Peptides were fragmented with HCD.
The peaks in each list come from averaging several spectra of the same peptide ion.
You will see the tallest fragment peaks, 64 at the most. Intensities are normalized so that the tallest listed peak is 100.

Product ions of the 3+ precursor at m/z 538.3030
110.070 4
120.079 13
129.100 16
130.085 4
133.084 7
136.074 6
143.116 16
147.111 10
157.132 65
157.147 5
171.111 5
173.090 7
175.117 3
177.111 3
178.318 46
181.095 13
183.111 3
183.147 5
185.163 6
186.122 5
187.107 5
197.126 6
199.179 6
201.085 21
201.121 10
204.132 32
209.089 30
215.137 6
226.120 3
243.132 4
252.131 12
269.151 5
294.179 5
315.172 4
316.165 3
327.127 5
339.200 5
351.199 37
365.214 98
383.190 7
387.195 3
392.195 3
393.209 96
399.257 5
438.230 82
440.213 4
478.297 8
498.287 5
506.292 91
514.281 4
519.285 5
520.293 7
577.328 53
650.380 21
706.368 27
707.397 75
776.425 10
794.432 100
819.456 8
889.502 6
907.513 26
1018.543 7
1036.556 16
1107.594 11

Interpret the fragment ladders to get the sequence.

Neutral precursor mass: 1611.887 Da, from m/z 538.3030 at charge 3+.

From the C-terminus, the y series, with water plus one proton (19.018) as its origin:
y1 147.111: +128.093 = K
y2 204.132: +57.021 = G
y3 351.199: +147.067 = F
y4 438.230: +87.031 = S
y6 650.380: +212.150 = a gap that could be L/I + V
y7 707.397: +57.017 = G
y8 794.432: +87.035 = S
y9 907.513: +113.081 = L/I
y10 1036.556: +129.043 = E
y11 1107.594: +71.038 = A
Step from the last y ion to MH+: 505.30 = residues left unassigned

The b-ion series, read from the N-terminus, with a start of 1.007 (one proton):
b2 209.089: +208.082 = a gap that could be A + H
b4 393.209: +184.120 = a gap that could be A + L/I
b5 506.292: +113.083 = L/I
b6 577.328: +71.036 = A
b7 706.368: +129.040 = E
b8 819.456: +113.088 = L/I

Result: [208.082 Da][184.120 Da]LAELSG[212.150 Da]SFGK, incomplete where a mass is shown. L = Leu or Ile.

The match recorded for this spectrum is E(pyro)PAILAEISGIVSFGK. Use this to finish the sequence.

208.082: E(pyro)P, 208.085 by calculation
184.120: AI, 184.121 by calculation
212.150: IV, 212.152 by calculation
Total: 1611.887 Da calculated, 1611.887 Da from the precursor.

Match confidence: 99%
Identified fragments: 120.079 immonium F, 129.100 y1-H2O+, 130.085 y1-NH3+, 143.116 GI-CO internal, 147.111 y1+, 171.111 GI internal, 173.090 AE-CO internal, 181.095 a2+, 183.111 IS-H2O internal, 186.122 y2-H2O+, 187.107 y2-NH3+, 201.085 AE internal, 201.121 IS internal, 204.132 y2+, 209.089 b2+, 215.137 EI-CO internal, 243.132 EI internal, 252.131 a3+, 269.151 y5++, 351.199 y3+, 365.214 a4+, 393.209 b4+, 438.230 y4+, 478.297 a5+, 506.292 b5+, 519.285 y5-H2O+, 577.328 b6+, 650.380 y6+, 706.368 b7+, 707.397 y7+, 776.425 y8-H2O+, 794.432 y8+, 819.456 b8+, 889.502 y9-H2O+, 907.513 y9+, 1018.543 y10-H2O+, 1036.556 y10+, 1107.594 y11+